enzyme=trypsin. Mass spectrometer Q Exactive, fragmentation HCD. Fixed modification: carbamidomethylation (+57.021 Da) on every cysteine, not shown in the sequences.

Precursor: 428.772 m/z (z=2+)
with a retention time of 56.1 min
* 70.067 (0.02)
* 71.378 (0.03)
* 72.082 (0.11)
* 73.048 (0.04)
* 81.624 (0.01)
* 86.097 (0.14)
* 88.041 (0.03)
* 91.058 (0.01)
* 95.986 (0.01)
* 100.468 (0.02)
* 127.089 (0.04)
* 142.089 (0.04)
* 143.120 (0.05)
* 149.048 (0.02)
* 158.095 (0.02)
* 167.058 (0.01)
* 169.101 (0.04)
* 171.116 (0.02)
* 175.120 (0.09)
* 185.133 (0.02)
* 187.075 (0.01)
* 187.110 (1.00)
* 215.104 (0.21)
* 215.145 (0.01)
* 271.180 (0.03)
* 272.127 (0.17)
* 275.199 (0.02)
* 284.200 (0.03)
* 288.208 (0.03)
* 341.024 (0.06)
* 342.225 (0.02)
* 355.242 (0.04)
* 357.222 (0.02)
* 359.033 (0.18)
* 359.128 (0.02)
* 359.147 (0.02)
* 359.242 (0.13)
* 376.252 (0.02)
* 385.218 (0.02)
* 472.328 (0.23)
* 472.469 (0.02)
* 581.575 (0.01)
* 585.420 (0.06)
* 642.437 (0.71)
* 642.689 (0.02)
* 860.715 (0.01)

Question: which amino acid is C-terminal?
Arginine, written R.

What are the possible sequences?
EAALIALR (almost certain)

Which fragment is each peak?
immonium L/I (86.097); y1-17 (158.095); y1 (175.120); y2-17 (271.180); b3 (272.127); y2 (288.208); y3 (359.242); y4 (472.328); y5 (585.420)

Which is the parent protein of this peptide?
ATPase family AAA domain-containing protein 2B (ATAD2B, Q9ULI0), residues 619 to 626 (other genes whose proteins hold it: 1).

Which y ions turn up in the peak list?
y1, y2, y3, y4 and y5.

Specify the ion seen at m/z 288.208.
It is y2 at m/z 288.208: the last 2 residues (LR), charge 1+.

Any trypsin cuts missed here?
No missed cleavages.